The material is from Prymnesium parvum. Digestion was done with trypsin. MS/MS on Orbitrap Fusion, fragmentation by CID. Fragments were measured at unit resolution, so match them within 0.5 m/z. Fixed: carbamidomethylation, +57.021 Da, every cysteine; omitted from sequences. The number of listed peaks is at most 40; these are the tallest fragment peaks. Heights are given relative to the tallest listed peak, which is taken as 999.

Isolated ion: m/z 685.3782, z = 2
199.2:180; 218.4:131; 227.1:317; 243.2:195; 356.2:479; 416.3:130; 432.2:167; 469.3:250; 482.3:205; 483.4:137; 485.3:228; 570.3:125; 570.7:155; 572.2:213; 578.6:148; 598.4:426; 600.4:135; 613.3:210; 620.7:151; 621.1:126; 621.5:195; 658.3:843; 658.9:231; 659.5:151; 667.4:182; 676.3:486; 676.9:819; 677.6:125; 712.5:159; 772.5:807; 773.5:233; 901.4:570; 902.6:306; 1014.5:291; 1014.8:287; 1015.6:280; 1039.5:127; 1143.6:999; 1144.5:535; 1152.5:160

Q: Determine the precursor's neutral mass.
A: 1368.742 Da, found by subtracting 1.00728 from the m/z and multiplying the difference by 2.

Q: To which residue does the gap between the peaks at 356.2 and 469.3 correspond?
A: The gap equals 113.1 and corresponds to leucine or isoleucine (L/I), which has a residue mass of 113.1.

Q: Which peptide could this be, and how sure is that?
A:
- ILELENPETIAK, 99%

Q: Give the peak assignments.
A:
1143.6,y10
658.3,y6
772.5,y7
901.4,y8
1144.5,y10 M+1
676.3,precursor-H2O++
356.2,b3
598.4,b5
227.1,b2
902.6,y8 M+1
1014.5,y9
469.3,b4
773.5,y7 M+1
572.2,y10++
199.2,a2
432.2,y4
1152.5,b10
712.5,b6
1039.5,b9
570.3,a5

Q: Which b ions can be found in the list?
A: b2, b3, b4, b5, b6, b9 and b10.

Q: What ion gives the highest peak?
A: Assignment for m/z 1143.6: y10, i.e. the last 10 residues (ELENPETIAK), charge 1+.